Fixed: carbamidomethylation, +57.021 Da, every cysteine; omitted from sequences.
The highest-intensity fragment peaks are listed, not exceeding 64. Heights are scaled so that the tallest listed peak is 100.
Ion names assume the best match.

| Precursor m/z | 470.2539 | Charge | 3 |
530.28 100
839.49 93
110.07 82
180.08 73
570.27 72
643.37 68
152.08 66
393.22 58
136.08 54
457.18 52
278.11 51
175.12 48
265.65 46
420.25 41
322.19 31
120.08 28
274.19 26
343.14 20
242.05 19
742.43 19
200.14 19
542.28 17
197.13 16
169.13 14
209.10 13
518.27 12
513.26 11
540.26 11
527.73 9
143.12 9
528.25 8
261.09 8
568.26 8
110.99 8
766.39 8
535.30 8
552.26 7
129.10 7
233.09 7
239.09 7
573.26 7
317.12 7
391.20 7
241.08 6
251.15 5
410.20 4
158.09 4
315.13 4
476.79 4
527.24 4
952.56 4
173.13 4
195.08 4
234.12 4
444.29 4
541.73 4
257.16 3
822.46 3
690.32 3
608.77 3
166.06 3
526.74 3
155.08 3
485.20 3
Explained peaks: [(175.12, "y1 +R"), (322.19, "y2 +F"), (393.22, "y3 +A"), (530.28, "y4 +H"), (265.65, "y4++"), (643.37, "y5 +I"), (742.43, "y6 +V"), (839.49, "y7 +P"), (420.25, "y7++"), (952.56, "y8 +I"), (476.79, "y8++"), (180.08, "b1 +[+42.0106]-H"), (343.14, "b2 +Y"), (457.18, "b3 +N"), (570.27, "b4 +I"), (766.39, "b6 +PV"), (158.09, "y1-NH3"), (513.26, "y4-NH3"), (822.46, "y7-NH3"), (552.26, "b4-H2O"), (152.08, "a1"), (169.13, "internal PV-CO"), (197.13, "internal PV"), (209.10, "internal HA"), (251.15, "internal IH"), (278.11, "internal YN"), (391.20, "internal YNI"), (110.07, "immonium H"), (120.08, "immonium F"), (136.08, "immonium Y")]
Shortlist:
- [+42.0106]-HYNIPVIHAFR: near certain
PTMs: acetylation on the N-terminus
Theoretical neutral mass: 1407.7412 Da
Error: -0.9 ppm
Measured neutral mass: 1407.740 Da
Order not fixed by the main ion series: none

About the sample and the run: The sample was taken from Homo sapiens. The digestion used trypsin. Fragmentation by HCD.